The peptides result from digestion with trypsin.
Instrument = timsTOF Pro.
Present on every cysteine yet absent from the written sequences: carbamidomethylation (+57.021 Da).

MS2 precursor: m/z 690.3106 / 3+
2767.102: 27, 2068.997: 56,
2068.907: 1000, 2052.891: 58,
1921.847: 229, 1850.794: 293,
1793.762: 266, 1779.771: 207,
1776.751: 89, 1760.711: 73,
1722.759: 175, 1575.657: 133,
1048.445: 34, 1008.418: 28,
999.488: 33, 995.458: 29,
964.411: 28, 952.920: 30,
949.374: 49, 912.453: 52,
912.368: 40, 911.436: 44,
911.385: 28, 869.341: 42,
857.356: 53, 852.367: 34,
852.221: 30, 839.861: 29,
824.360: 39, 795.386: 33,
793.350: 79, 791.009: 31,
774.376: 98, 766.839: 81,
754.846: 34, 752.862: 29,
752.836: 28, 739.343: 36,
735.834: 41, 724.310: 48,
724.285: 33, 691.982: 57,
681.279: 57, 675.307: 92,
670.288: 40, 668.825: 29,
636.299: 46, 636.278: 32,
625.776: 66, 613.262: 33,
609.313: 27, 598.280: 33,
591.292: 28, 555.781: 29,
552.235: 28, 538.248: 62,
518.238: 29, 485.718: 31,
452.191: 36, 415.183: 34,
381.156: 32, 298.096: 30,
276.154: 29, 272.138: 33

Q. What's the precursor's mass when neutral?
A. The calculation (m/z − 1.00728) × 3 returns 2067.910 Da.

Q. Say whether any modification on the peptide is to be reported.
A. None.

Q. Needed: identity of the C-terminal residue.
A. Lysine, symbol K.

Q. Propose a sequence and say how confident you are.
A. FAAGHDAEGSQSHVHFDEK - secure, 99%

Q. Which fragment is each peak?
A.
* 276.15 = y2
* 538.25 = y4
* 675.31 = y5
* 774.38 = y6
* 911.44 = y7
* 735.83 = y13++
* 793.35 = y14++
* 1722.76 = y15
* 1779.77 = y16
* 1850.79 = y17
* 1921.85 = y18
* 670.29 = b7
* 839.86 = b16++
* 1793.76 = b17
* 598.28 = y10-H2O++
* 272.14 = b3-H2O
* 1776.75 = b17-NH3
* 952.92 = b18-H2O++
* 2068.91 = precursor

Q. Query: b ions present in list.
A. b7, b16 and b17.

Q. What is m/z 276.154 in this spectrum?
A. Peak at m/z 276.154, assigned y2: the last 2 residues (EK), charge 1+.

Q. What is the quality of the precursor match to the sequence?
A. The calculated m/z is 690.3084, so the error is +3.1 ppm.

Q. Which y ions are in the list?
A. y2, y4, y5, y6, y7, y13, y14, y15, y16, y17 and y18.